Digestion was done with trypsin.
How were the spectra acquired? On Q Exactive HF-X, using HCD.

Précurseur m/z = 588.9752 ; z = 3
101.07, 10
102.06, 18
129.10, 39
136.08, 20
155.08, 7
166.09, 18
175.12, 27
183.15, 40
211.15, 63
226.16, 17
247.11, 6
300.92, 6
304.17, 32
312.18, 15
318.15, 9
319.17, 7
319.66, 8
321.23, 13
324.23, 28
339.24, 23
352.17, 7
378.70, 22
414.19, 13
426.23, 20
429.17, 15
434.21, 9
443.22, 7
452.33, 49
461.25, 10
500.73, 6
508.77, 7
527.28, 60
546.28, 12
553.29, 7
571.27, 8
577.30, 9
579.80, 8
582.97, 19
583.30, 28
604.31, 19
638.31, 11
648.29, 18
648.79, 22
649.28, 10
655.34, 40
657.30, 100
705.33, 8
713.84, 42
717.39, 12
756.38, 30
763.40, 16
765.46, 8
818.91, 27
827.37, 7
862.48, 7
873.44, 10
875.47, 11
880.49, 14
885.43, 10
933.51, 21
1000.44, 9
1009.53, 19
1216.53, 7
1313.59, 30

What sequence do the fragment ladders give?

Precursor (3+) at m/z 588.9752: neutral mass 1763.904 Da.

Series: y; read from: C-terminus; start: water plus a proton (19.018):
y1 175.12: +156.10 = R
y2 312.18: +137.06 = H
y3 426.23: +114.05 = N
y4 527.28: +101.05 = T
y5 655.34: +128.06 = Q
y6 756.38: +101.04 = T
y7 885.43: +129.05 = E
y? 1216.53: +331.10 = a gap that this step does not resolve
y? 1313.59: +97.06 = P
The gap from the last y ion to the whole peptide (MH+) is 451.32, which corresponds to a gap that this step does not resolve

b series read N-terminus first; origin at a proton (1.007):
b2 226.16: +225.15 = tentatively K + P, order unknown
b3 339.24: +113.08 = L/I
b4 452.33: +113.09 = L/I
b? 765.46: +313.13 = a gap that this step does not resolve
b? 880.49: +115.03 = D
b? 1009.53: +129.04 = E

Given the precursor mass, the b ion at 765.46 and the y ion at 1216.53 break bonds that are 216.07 apart: tentatively D + T, or E + S, order unknown

From these steps alone: {225.15}LLP{216.07}DETQTNHR. Read L as L or I.

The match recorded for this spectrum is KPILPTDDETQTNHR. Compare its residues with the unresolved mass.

KP weighs 225.148, for the gap of 225.15.
TD weighs 216.075, for the gap of 216.07.
Total: 1763.880 Da calculated, 1763.904 Da from the precursor.

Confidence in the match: 99%
Matched peaks: 101.07 = imm. Q, 102.06 = imm. E, 175.12 = y1, 183.15 = int PI-28, 211.15 = int PI, 226.16 = b2, 312.18 = y2, 319.17 = y5-18(2+), 319.66 = y5-17(2+), 321.23 = b3-18, 324.23 = int PIL, 339.24 = b3, 378.70 = y6(2+), 426.23 = y3, 429.17 = int PTDD, 434.21 = y7-18(2+), 443.22 = y7(2+), 452.33 = b4, 500.73 = y8(2+), 527.28 = y4, 546.28 = y14(3+), 582.97 = precursor-18(3+), 583.30 = precursor-17(3+), 638.31 = y5-17, 648.29 = y11-18(2+), 648.79 = y11-17(2+), 655.34 = y5, 657.30 = y11(2+), 705.33 = y12-17(2+), 713.84 = y12(2+), 756.38 = y6, 765.46 = b7, 818.91 = y14(2+), 862.48 = b8-18, 880.49 = b8, 885.43 = y7, 1009.53 = b9, 1216.53 = y10, 1313.59 = y11